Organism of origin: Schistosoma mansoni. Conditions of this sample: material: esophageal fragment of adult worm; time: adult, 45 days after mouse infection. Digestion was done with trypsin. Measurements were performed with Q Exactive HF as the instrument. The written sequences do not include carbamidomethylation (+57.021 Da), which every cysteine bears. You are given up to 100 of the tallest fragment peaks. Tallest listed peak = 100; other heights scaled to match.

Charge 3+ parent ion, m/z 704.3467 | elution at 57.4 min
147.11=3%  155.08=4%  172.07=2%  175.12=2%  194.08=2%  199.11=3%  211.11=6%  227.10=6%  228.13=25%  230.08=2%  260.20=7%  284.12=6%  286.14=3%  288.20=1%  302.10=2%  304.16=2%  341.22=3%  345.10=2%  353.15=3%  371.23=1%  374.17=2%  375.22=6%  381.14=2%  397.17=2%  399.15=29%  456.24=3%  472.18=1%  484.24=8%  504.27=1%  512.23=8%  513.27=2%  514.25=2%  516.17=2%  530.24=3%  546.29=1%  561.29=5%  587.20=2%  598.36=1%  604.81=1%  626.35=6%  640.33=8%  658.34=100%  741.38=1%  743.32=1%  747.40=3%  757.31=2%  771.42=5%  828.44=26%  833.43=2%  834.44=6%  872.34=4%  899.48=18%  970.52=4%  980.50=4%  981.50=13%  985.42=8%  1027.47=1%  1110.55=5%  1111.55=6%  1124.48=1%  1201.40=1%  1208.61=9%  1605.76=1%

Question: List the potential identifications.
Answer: VQIDGLDNDGNAAGIPGEDLK
P(correct): 99%

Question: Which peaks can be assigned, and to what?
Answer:
- y1, 147.11
- y2, 260.20
- y3, 375.22
- y4, 504.27
- y5, 561.29
- y6, 658.34
- y7, 771.42
- y8, 828.44
- y9, 899.48
- y10, 970.52
- b2, 228.13
- b3, 341.22
- b4, 456.24
- b5, 513.27
- b6, 626.35
- b7, 741.38
- b10, 1027.47
- y6-H2O, 640.33
- b2-NH3, 211.11
- b11-NH3, 1124.48
- a6, 598.36
- internal-PG, 155.08
- internal-GN, 172.07
- internal-DN, 230.08
- internal-PGE, 284.12
- internal-IDG, 286.14
- internal-GED, 302.10
- internal-DND, 345.10
- internal-PGED, 399.15
- internal-PGEDL, 512.23

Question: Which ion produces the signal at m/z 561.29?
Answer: That peak, m/z 561.29, is y5: the last 5 residues (GEDLK), charge 1+.